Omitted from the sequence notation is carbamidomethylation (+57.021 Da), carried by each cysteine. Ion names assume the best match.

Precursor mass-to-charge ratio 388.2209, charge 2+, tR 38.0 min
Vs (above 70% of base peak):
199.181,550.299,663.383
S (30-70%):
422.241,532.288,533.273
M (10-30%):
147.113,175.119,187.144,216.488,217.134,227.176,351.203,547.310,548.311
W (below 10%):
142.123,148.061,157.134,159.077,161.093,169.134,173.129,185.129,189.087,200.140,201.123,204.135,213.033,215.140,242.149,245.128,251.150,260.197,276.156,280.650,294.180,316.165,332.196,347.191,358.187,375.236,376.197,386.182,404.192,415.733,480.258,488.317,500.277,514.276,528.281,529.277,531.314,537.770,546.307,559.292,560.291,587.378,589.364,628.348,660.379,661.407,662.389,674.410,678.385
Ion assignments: 217.134 is a2, 531.314 is y5, 316.165 is b3, 678.385 is y6, 245.128 is b2, 347.191 is y3, 276.156 is y2, 148.061 is y1, 660.379 is y6-18
Potential peptides: {"PFAIAKE": "80%", "none of these": "20%"}

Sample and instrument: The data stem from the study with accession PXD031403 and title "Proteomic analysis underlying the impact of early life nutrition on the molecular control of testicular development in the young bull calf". Organism: Bos taurus. Protein digestion was performed with trypsin. How were the spectra acquired? On Q Exactive, using HCD.